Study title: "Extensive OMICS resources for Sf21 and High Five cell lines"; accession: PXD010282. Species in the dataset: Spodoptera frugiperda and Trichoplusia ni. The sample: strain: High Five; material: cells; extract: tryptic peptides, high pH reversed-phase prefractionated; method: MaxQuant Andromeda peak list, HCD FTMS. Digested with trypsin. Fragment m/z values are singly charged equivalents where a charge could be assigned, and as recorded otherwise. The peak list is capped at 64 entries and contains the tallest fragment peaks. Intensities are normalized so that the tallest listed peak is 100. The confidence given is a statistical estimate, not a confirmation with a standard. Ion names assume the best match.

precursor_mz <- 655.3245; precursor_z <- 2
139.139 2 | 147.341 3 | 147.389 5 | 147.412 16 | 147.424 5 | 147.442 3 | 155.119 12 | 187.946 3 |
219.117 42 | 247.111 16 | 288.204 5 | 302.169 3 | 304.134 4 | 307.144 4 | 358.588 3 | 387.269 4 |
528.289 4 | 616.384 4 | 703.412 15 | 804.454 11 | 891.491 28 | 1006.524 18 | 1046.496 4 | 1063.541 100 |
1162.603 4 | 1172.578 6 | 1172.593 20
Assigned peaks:
  288.204 y2 +LR
  387.269 y3 +V
  616.384 y5 +TQ
  703.412 y6 +S
  804.454 y7 +T
  891.491 y8 +S
  1006.524 y9 +D
  1063.541 y10 +G
  1162.603 y11 +V
  247.111 b2 +M(ox)V
  304.134 b3 +G
  1046.496 y10-NH3
  219.117 a2
Proposed peptide: M(ox)VGDSTSTQVLR (99%)
Monoisotopic mass: 1308.6344 Da
Mass error: +0.1 ppm
Share of listed intensity explained: 74%
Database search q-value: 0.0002
Neutral mass: 1308.634 Da